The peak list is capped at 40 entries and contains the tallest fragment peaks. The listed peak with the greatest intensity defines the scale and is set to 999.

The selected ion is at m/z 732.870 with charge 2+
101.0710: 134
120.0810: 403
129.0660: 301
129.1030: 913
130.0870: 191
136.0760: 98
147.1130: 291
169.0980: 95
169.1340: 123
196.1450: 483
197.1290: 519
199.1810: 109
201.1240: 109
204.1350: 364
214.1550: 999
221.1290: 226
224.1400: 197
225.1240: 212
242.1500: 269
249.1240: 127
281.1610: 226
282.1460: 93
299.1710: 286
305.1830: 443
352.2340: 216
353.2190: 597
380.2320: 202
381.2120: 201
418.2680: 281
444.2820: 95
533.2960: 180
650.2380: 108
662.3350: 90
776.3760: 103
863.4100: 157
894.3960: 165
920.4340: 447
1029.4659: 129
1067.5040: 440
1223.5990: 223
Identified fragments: 147.1130 -> y1 +K, 204.1350 -> y2 +G, 305.1830 -> y3 +T, 418.2680 -> y4 +L, 533.2960 -> y5 +D, 662.3350 -> y6 +E, 776.3760 -> y7 +N, 863.4100 -> y8 +S, 920.4340 -> y9 +G, 1067.5040 -> y10 +F, 1223.5990 -> y12 +GV, 242.1500 -> b2 +QI, 299.1710 -> b3 +G, 129.1030 -> y1-H2O, 130.0870 -> y1-NH3, 224.1400 -> b2-H2O, 225.1240 -> b2-NH3, 281.1610 -> b3-H2O, 282.1460 -> b3-NH3, 380.2320 -> b4-H2O, 381.2120 -> b4-NH3, 1029.4659 -> b10-H2O, 101.0710 -> a1, 214.1550 -> a2, 120.0810 -> imm F
Peptide: QIGVFGSNEDLTGK
Assignment confidence: almost certain, 99%
Modified residues: none
Bond coverage: 12 of 13
Stretches of unproven order: Q1-I2

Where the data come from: Derived from Neurospora crassa. Conditions of this sample: strain: FGSC 2489; genotype: wild type; medium: Vogel's salts, pre-grown on 2% sucrose; treatment: D-xylose; dose: 2 mM; time: 2 minute. The proteins were cleaved with trypsin. The spectra were recorded on Q Exactive.